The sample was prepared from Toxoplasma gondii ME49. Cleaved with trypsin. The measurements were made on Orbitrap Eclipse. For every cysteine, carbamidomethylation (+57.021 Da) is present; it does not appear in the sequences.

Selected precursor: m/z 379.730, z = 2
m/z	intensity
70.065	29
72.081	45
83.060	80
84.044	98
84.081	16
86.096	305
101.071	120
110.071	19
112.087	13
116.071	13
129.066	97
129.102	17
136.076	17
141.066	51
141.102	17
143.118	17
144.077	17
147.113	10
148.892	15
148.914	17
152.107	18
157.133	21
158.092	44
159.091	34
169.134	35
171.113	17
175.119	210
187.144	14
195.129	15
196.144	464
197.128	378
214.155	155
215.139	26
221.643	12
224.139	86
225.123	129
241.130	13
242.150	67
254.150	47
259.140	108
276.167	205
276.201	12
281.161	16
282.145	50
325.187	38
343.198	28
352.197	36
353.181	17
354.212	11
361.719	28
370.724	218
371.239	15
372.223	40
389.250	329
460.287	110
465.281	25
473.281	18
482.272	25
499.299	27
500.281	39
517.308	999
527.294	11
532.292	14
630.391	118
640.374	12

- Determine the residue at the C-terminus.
  R = arginine.

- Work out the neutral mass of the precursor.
  Computed: 757.445 Da. Method: (m/z − 1.00728) × 2.

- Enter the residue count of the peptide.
  A total of 7 residues.

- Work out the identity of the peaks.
  175.119: y1 +R
276.167: y2 +T
389.250: y3 +L
460.287: y4 +A
517.308: y5 +G
630.391: y6 +L
242.150: b2 +QL
158.092: y1-NH3
259.140: y2-NH3
371.239: y3-H2O
372.223: y3-NH3
221.643: y4-H2O 2+
499.299: y5-H2O
500.281: y5-NH3
224.139: b2-H2O
225.123: b2-NH3
281.161: b3-H2O
282.145: b3-NH3
352.197: b4-H2O
353.181: b4-NH3
465.281: b5-H2O
101.071: a1
214.155: a2
370.724: p-H2O 2+
129.066: internal-GA
143.118: internal-LG-CO
171.113: internal-LG
187.144: internal-LT-CO
197.128: internal-LT-H2O
215.139: internal-LT
343.198: internal-GALT
84.044: imm. Q-NH3
86.096: imm. L/I
112.087: imm. R-NH3

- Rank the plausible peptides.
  {"QLGALTR": "very strong, 99%"}

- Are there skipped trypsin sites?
  None present.